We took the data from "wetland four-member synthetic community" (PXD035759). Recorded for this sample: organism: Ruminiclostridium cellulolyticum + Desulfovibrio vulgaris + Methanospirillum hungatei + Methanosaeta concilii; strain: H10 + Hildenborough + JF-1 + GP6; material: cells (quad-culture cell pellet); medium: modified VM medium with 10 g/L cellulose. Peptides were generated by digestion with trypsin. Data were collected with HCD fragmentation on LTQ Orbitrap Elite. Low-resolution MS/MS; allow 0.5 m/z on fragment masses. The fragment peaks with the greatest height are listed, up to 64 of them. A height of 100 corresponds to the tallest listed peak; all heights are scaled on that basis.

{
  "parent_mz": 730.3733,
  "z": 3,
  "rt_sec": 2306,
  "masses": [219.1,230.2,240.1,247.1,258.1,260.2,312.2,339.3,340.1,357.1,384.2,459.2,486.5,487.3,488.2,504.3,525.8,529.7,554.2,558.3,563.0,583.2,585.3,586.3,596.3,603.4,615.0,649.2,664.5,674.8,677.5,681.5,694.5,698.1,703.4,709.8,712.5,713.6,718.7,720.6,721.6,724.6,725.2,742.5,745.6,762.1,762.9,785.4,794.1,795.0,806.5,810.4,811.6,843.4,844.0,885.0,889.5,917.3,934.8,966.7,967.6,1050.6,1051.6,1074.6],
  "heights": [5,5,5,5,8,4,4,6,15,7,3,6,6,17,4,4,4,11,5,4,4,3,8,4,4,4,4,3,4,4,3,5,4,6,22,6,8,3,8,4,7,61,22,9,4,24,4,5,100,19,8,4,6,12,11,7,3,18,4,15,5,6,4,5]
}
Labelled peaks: 230.2: a2, 240.1: b2-H2O, 258.1: b2, 260.2: y2, 339.3: b3-H2O, 340.1: b3-NH3, 357.1: b3, 487.3: b4-NH3, 488.2: b4-NH3 isotope, 504.3: b4, 529.7: y15+++ or y10-NH3++, 558.3: b10++, 585.3: b5-H2O, 603.4: b5, 681.5: y12++, 742.5: y7, 745.6: y14++, 794.1: y15++, 810.4: b8-H2O, 843.4: y16++, 889.5: y8, 917.3: y17++, 966.7: y18++, 1074.6: y10
Best match: QEVFVPAGWTGKM[+15.9949]PNGDVIK
Estimated probability: 98%
Modified residues: oxidation on M13 | Monoisotopic mass: 2188.0987 Da | Error: -0.3 ppm | Matched intensity: 46% | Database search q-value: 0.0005 | Protein's organism: Ruminiclostridium cellulolyticum | Observed mass: 2188.098 Da | Order not fixed by the main ion series: Q1-E2, A7-G8, W9-T10, G11-K12, P14-V18, I19-K20